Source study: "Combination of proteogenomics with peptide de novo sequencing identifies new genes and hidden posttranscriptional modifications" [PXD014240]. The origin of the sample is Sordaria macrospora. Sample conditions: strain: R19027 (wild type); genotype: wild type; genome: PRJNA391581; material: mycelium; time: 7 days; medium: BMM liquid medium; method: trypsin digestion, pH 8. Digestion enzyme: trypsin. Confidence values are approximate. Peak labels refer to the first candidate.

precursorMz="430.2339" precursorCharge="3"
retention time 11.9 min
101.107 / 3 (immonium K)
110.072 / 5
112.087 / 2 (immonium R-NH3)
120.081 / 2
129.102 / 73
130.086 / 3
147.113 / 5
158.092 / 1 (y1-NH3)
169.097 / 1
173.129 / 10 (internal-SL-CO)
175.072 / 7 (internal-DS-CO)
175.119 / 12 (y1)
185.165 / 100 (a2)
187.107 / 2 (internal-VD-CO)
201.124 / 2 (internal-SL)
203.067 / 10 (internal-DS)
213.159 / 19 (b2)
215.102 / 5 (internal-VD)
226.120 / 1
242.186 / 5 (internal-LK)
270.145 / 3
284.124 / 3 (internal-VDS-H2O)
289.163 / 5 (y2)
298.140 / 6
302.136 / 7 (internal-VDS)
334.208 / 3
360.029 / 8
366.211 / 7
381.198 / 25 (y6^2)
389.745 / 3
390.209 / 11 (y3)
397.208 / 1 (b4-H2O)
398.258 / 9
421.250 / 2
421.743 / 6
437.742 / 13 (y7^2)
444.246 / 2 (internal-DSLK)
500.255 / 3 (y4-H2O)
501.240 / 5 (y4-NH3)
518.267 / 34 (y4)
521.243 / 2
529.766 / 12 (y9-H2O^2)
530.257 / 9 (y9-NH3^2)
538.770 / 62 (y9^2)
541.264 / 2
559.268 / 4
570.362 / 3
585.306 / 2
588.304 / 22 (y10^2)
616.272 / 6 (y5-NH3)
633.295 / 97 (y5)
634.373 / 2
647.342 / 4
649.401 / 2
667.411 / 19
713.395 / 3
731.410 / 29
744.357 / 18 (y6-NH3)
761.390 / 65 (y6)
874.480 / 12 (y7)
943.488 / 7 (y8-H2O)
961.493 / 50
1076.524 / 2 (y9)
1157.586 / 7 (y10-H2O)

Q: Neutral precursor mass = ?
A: Multiplying (m/z − 1.00728) by 3 gives a neutral mass of 1287.680 Da.

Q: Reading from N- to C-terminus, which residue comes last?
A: Arginine, R.

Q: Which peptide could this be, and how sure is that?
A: {"LVDSLKDQTNR": "very strong, 99%"}